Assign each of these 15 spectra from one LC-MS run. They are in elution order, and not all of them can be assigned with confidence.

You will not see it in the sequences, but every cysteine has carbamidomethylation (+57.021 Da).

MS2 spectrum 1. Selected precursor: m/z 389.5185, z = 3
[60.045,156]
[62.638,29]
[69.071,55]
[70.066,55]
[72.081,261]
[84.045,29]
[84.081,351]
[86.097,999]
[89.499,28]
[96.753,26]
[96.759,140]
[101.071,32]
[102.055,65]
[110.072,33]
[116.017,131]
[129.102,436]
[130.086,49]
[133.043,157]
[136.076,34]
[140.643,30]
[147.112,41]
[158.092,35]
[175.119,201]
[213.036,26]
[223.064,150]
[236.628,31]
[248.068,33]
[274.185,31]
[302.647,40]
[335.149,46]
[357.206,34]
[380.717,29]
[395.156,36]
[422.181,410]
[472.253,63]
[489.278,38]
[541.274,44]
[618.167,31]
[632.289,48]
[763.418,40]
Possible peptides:
* VRSECISCR | almost certain, 99%
Mods: only the fixed ones
Molecular formula: C44H79N17O16S2
Share of listed intensity explained: 56%
Backbone bonds with an ion: 5 of 8
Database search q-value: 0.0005
Ion assignments: 86.097 -> imm. L/I; 422.181 -> y3; 72.081 -> imm. V; 175.119 -> y1; 133.043 -> imm. C(cam); 60.045 -> imm. S; 102.055 -> imm. E; 472.253 -> b4; 632.289 -> b5; 335.149 -> y2; 158.092 -> y1-NH3; 248.068 -> internal SC; 236.628 -> b4 2+; 84.045 -> imm. E-H2O

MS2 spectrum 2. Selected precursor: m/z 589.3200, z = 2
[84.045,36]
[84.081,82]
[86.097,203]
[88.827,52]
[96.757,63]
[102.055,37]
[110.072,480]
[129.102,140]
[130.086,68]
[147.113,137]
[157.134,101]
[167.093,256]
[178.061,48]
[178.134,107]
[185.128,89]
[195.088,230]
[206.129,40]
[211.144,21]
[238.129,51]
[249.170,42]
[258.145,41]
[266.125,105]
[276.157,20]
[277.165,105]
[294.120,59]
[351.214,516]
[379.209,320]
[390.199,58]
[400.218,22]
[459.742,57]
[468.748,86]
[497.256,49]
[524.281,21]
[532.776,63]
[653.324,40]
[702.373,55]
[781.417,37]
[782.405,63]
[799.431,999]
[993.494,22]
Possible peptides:
* IAGHPLAQNEK | almost certain, 99%
Mods: none
Molecular formula: C51H84N16O16
Share of listed intensity explained: 89%
Backbone bonds with an ion: 8 of 10
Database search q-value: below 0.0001
Protein match: Sorting nexin-3 (TRIADDRAFT_38343, B3S9L6)
Residues: 133-143
Ion assignments: 799.431 -> y7; 351.214 -> a4; 110.072 -> imm. H; 379.209 -> b4; 167.093 -> internal GH-CO; 195.088 -> internal GH; 86.097 -> imm. L/I; 129.102 -> y1-H2O; 147.113 -> y1; 266.125 -> internal AGH; 157.134 -> a2; 185.128 -> b2; 468.748 -> y8 2+; 84.081 -> imm. K-NH3; 130.086 -> y1-NH3; 532.776 -> y10 2+; 782.405 -> y7-NH3; 390.199 -> y3; 459.742 -> y8-H2O 2+; 702.373 -> y6; 497.256 -> y9 2+; 258.145 -> y2-H2O; 653.324 -> internal PLAQNE; 781.417 -> y7-H2O; 102.055 -> imm. E; 84.045 -> imm. E-H2O; 400.218 -> y7 2+; 993.494 -> y9; 211.144 -> internal PL; 524.281 -> internal PLAQN; 276.157 -> y2

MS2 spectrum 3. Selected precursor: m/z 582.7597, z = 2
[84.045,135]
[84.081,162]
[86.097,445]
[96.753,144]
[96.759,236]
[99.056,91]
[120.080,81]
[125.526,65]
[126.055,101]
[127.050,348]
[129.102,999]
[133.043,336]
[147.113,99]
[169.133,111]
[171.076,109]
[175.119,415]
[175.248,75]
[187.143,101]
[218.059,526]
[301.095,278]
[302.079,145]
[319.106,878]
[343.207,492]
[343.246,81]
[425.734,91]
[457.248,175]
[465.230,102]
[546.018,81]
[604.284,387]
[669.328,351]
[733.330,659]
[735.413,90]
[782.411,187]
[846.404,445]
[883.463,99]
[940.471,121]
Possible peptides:
* CGTLEM[Oxidation]NPAR | almost certain, 99%
Mods: oxidation on M6
Molecular formula: C45H77N15O17S2
Share of listed intensity explained: 64%
Backbone bonds with an ion: 7 of 9
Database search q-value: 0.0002
Protein match: UTP--glucose-1-phosphate uridylyltransferase (TRIADDRAFT_32175, B3SAK4)
Residues: 400-409
Ion assignments: 319.106 -> b3; 733.330 -> y6; 218.059 -> b2; 343.207 -> y3; 86.097 -> imm. L/I; 846.404 -> y7; 175.119 -> y1; 604.284 -> y5; 669.328 -> y6-CH4SO; 133.043 -> a1; 301.095 -> b3-H2O; 782.411 -> y7-CH4SO; 457.248 -> y4; 84.045 -> imm. E-H2O; 465.230 -> y8-H2O 2+; 883.463 -> y8-CH4SO

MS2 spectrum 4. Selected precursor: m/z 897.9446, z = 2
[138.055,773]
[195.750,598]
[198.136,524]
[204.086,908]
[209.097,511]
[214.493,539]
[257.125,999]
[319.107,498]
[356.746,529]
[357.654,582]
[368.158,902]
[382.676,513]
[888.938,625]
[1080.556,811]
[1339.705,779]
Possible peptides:
* QQQATSAASSASSTQTIK | about even, 60%
Ion assignments: 257.125 -> b2; 368.158 -> b3-NH3; 1080.556 -> y11; 888.938 -> prec-H2O 2+

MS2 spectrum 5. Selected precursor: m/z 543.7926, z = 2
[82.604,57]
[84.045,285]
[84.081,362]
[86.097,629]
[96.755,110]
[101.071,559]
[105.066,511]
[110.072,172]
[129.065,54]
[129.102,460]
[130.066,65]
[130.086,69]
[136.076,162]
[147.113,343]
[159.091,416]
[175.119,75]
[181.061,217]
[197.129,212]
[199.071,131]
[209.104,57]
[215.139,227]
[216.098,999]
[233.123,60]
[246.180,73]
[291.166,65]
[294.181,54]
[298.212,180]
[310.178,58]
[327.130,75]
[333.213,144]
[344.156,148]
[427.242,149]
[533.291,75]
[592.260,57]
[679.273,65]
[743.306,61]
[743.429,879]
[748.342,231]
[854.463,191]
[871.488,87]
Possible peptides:
* SQQPLAESVK | almost certain, 99%
Mods: none
Molecular formula: C46H79N13O17
Share of listed intensity explained: 64%
Backbone bonds with an ion: 6 of 9
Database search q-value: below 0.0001
Protein match: CTP synthase (TRIADDRAFT_50347, B3RX49)
Residues: 218-227
Ion assignments: 216.098 -> b2; 743.429 -> y7; 86.097 -> imm. L/I; 101.071 -> imm. Q; 129.102 -> y1-H2O; 84.081 -> imm. K-NH3; 147.113 -> y1; 84.045 -> imm. E-H2O; 854.463 -> y8-NH3; 427.242 -> y8-H2O 2+; 344.156 -> b3; 333.213 -> y3; 199.071 -> b2-NH3; 871.488 -> y8; 533.291 -> y5; 327.130 -> b3-NH3; 246.180 -> y2; 130.086 -> y1-NH3

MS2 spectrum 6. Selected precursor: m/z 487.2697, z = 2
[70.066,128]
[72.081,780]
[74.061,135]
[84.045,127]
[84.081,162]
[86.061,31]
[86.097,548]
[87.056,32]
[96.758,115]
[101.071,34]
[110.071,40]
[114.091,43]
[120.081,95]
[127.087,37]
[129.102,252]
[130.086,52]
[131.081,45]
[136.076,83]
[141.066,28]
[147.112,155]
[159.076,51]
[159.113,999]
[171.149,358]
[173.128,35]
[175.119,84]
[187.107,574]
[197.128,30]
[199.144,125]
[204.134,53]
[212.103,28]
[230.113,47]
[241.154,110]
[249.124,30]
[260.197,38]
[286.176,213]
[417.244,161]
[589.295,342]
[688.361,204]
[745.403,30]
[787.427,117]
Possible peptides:
* SVVVGDGGVGK | almost certain, 99%
Mods: none
Molecular formula: C41H72N12O15
Share of listed intensity explained: 69%
Backbone bonds with an ion: 6 of 10
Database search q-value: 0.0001
Protein match: Uncharacterized protein (TRIADDRAFT_20140, B3RJC4)
Residues: 7-17
Ion assignments: 159.113 -> a2; 72.081 -> imm. V; 187.107 -> b2; 171.149 -> internal VV-CO; 589.295 -> y7; 129.102 -> y1-H2O; 286.176 -> b3; 688.361 -> y8; 84.081 -> imm. K-NH3; 417.244 -> y5; 147.112 -> y1; 199.144 -> internal VV; 787.427 -> y9; 204.134 -> y2; 130.086 -> y1-NH3

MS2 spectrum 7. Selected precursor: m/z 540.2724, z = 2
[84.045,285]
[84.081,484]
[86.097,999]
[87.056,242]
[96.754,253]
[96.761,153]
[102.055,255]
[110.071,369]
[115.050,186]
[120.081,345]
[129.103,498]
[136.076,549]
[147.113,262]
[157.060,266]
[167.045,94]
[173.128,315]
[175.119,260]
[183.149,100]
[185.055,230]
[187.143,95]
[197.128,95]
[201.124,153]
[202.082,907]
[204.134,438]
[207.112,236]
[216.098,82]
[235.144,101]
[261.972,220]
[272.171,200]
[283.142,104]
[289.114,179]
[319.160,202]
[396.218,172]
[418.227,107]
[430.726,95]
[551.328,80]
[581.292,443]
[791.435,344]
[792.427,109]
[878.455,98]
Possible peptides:
* SNSPIYVDGK | almost certain, 99%
Mods: none
Molecular formula: C47H74N12O17
Share of listed intensity explained: 59%
Backbone bonds with an ion: 7 of 9
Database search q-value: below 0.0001
Protein match: Glucose-6-phosphate isomerase (TRIADDRAFT_19465, B3RJ35)
Residues: 111-120
Ion assignments: 86.097 -> imm. L/I; 202.082 -> b2; 136.076 -> imm. Y; 129.103 -> y1-H2O; 84.081 -> imm. K-NH3; 581.292 -> y5; 204.134 -> y2; 791.435 -> y7; 147.113 -> y1; 87.056 -> imm. N; 185.055 -> b2-NH3; 319.160 -> y3; 289.114 -> b3; 396.218 -> y7 2+; 418.227 -> y4; 878.455 -> y8; 430.726 -> y8-H2O 2+

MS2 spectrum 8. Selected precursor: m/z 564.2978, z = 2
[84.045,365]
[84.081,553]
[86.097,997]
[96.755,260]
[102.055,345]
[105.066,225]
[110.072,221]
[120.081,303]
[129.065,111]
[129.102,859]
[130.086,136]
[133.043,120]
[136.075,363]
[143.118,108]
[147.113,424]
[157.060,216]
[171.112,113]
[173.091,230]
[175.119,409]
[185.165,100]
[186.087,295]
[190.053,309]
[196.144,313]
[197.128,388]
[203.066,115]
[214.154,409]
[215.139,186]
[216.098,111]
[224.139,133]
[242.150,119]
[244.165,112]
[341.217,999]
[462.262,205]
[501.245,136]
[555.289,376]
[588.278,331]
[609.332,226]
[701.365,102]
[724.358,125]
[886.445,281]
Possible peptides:
* QLANLSCPPK | almost certain, 99%
Mods: only the fixed ones
Molecular formula: C48H82N14O15S
Share of listed intensity explained: 59%
Backbone bonds with an ion: 7 of 9
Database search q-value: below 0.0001
Protein match: Uncharacterized protein (TRIADDRAFT_25185, B3RWR5)
Residues: 24-33
Ion assignments: 341.217 -> y3; 86.097 -> imm. L/I; 129.102 -> y1-H2O; 84.081 -> imm. K-NH3; 147.113 -> y1; 214.154 -> a2; 555.289 -> prec-H2O 2+; 84.045 -> imm. Q-NH3; 588.278 -> y5; 186.087 -> internal AN; 886.445 -> y8; 609.332 -> b6-H2O; 501.245 -> y4; 130.086 -> y1-NH3; 224.139 -> b2-H2O; 133.043 -> imm. C(cam); 242.150 -> b2; 244.165 -> y2; 701.365 -> y6

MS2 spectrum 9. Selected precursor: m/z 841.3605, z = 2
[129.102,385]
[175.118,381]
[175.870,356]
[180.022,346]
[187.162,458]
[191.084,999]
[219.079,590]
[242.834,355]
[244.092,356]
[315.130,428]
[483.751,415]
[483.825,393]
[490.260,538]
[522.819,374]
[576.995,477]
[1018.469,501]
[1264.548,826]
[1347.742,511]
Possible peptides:
* SMAQDMGNELDTQNK | highly likely, 90%
Mods: none
Molecular formula: C65H108N20O28S2
Share of listed intensity explained: 49%
Backbone bonds with an ion: 4 of 14
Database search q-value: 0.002
Protein match: Synaptosomal-associated protein (TRIADDRAFT_63490, B3RKY2)
Residues: 164-178
Ion assignments: 191.084 -> a2; 1264.548 -> y11; 219.079 -> b2; 490.260 -> y4; 1018.469 -> y9; 315.130 -> internal AQD; 129.102 -> y1-H2O

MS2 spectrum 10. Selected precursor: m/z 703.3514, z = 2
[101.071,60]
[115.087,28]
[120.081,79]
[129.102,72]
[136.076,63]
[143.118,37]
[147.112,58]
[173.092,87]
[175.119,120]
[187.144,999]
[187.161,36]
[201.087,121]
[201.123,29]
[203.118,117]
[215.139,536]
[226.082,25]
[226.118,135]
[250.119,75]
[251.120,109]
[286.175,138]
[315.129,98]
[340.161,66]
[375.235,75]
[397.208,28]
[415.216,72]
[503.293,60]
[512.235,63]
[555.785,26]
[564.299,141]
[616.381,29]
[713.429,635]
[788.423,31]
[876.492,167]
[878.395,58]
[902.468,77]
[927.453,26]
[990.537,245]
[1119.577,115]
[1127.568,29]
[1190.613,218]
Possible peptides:
* FMPQNPCVIATK | highly likely, 90%
Mods: only the fixed ones
Molecular formula: C62H100N16O17S2
Share of listed intensity explained: 13%
Backbone bonds with an ion: 4 of 11
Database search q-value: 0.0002
Protein match: Retinoblastoma-binding protein 4 (TRIADDRAFT_60968, B3S9N2)
Residues: 134-145
Ion assignments: 564.299 -> y10 2+; 251.120 -> a2; 120.081 -> imm. F; 902.468 -> y8; 129.102 -> y1-H2O; 101.071 -> imm. Q; 147.112 -> y1; 788.423 -> y7; 1127.568 -> y10; 555.785 -> y10-NH3 2+
Probably co-isolated: TLAENYPLQTVR (2+), giving 215.139 -> b2; 286.175 -> b3; 375.235 -> y3; 415.216 -> b4; 876.492 -> y7; 1119.577 -> y9; 1190.613 -> y10

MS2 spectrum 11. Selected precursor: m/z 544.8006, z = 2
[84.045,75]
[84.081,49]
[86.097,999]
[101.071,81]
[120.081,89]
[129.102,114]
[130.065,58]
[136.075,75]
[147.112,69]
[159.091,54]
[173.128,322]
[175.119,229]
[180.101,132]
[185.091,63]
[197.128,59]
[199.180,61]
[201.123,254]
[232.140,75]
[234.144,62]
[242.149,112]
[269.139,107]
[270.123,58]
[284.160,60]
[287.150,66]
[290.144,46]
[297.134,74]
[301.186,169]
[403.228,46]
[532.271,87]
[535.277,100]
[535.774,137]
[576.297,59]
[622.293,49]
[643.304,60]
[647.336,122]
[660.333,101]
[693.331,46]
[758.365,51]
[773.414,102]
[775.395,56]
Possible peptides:
* SLLQALNDSK | almost certain, 99%
Mods: none
Molecular formula: C46H81N13O17
Share of listed intensity explained: 52%
Backbone bonds with an ion: 6 of 9
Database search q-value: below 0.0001
Protein match: Dynein heavy chain, cytosolic (TRIADDRAFT_24890, B3RXD8)
Residues: 3749-3758
Ion assignments: 86.097 -> imm. L/I; 173.128 -> a2; 201.123 -> b2; 647.336 -> y6; 129.102 -> y1-H2O; 242.149 -> internal LQ; 101.071 -> imm. Q; 84.045 -> imm. Q-NH3; 147.112 -> y1; 234.144 -> y2; 576.297 -> y5; 775.395 -> y7; 758.365 -> y7-NH3; 84.081 -> imm. K-NH3
Probably co-isolated: QWLQEIDR (2+), giving 175.119 -> y1; 290.144 -> y2; 403.228 -> y3; 532.271 -> y4; 660.333 -> y5; 773.414 -> y6

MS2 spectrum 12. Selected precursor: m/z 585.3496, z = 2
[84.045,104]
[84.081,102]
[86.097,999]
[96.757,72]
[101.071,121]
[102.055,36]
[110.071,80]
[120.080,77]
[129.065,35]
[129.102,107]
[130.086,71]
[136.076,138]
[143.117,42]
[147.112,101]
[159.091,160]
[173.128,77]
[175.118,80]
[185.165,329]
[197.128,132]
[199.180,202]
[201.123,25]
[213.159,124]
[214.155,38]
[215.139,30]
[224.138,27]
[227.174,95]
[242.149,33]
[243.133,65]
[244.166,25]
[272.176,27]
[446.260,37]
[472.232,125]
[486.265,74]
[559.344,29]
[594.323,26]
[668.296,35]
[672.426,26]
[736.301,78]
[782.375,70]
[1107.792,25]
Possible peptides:
* QLQQLLAVEK | almost certain, 99%
Mods: none
Molecular formula: C52H92N14O16
Share of listed intensity explained: 46%
Backbone bonds with an ion: 5 of 9
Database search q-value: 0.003
Protein match: Pericentriolar material 1 protein C-terminal domain-containing protein (TRIADDRAFT_62202, B3SD46)
Residues: 541-550
Ion assignments: 86.097 -> imm. L/I; 101.071 -> a1; 129.102 -> y1-H2O; 84.045 -> imm. E-H2O; 84.081 -> imm. K-NH3; 147.112 -> y1; 130.086 -> y1-NH3; 214.155 -> a2; 446.260 -> y4; 102.055 -> imm. E; 242.149 -> b2; 559.344 -> y5; 224.138 -> b2-H2O; 594.323 -> b5-NH3; 672.426 -> y6

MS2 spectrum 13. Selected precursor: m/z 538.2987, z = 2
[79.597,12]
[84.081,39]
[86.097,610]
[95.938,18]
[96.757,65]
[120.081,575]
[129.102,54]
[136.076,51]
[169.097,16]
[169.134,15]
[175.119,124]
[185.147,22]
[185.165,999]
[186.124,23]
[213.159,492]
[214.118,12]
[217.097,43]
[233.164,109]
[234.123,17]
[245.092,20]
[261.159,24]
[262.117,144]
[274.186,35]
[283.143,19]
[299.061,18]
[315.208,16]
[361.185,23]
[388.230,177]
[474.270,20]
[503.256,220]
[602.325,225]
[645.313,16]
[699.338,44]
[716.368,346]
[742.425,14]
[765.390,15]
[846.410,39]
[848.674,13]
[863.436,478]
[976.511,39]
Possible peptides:
* VLFNVDNVR | almost certain, 99%
Mods: none
Molecular formula: C48H78N14O14
Share of listed intensity explained: 91%
Backbone bonds with an ion: 8 of 8
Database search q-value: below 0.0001
Protein match: T-complex protein 1 subunit theta (TRIADDRAFT_25783, B3RYD2)
Residues: 196-204
Ion assignments: 185.165 -> a2; 86.097 -> imm. L/I; 120.081 -> imm. F; 213.159 -> b2; 863.436 -> y7; 716.368 -> y6; 602.325 -> y5; 503.256 -> y4; 388.230 -> y3; 262.117 -> internal FN; 175.119 -> y1; 233.164 -> internal LF-CO; 699.338 -> y6-NH3; 976.511 -> y8; 846.410 -> y7-NH3; 274.186 -> y2; 261.159 -> internal LF; 361.185 -> internal FNV; 186.124 -> internal NV-CO; 474.270 -> b4; 234.123 -> internal FN-CO; 214.118 -> internal NV

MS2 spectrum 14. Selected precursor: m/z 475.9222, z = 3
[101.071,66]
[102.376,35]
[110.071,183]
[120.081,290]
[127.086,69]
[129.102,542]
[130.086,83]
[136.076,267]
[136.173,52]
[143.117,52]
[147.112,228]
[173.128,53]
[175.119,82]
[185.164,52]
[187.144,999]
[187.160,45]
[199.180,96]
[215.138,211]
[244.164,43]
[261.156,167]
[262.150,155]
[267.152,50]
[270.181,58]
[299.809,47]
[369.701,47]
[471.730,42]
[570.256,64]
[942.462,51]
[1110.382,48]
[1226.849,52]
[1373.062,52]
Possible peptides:
* TLGVLCLVHGDNK | highly likely, 90%
Mods: only the fixed ones
Molecular formula: C61H104N18O19S
Share of listed intensity explained: 62%
Backbone bonds with an ion: 5 of 12
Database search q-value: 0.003
Protein match: Glutamyl-tRNA synthetase (TRIADDRAFT_54976, B3RQG2)
Residues: 1105-1117
Ion assignments: 187.144 -> a2; 129.102 -> y1-H2O; 147.112 -> y1; 215.138 -> b2; 110.071 -> imm. H; 261.156 -> y2; 130.086 -> y1-NH3; 570.256 -> y5; 270.181 -> internal LGV; 942.462 -> y8; 244.164 -> a3; 471.730 -> y8 2+

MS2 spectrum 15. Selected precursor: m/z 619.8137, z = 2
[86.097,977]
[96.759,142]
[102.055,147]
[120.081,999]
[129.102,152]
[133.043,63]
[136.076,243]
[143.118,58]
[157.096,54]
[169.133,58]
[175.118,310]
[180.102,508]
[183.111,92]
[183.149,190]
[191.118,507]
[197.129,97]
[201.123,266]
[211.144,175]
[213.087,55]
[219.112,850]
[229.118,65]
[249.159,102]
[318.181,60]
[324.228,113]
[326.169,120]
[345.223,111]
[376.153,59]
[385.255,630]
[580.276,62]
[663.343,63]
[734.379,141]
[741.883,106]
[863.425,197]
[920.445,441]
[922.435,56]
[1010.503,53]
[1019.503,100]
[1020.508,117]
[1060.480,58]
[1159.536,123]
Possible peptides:
* EVFNQFEGLR | highly likely, 90%
Mods: none
Molecular formula: C56H83N15O17
Share of listed intensity explained: 34%
Backbone bonds with an ion: 3 of 9
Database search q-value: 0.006
Protein match: RRM domain-containing protein (TRIADDRAFT_62320, B3SDG4)
Residues: 791-800
Ion assignments: 120.081 -> imm. F; 86.097 -> imm. L/I; 175.118 -> y1; 201.123 -> a2; 102.055 -> a1; 345.223 -> y3; 229.118 -> b2; 1010.503 -> y8

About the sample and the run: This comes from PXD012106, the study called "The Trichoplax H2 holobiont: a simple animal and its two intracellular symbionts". Sample source (organism): Trichoplax sp. H2. Conditions of this sample: material: whole animals. The peptides come from proteins digested with trypsin. Recorded with HCD fragmentation (instrument: Q Exactive).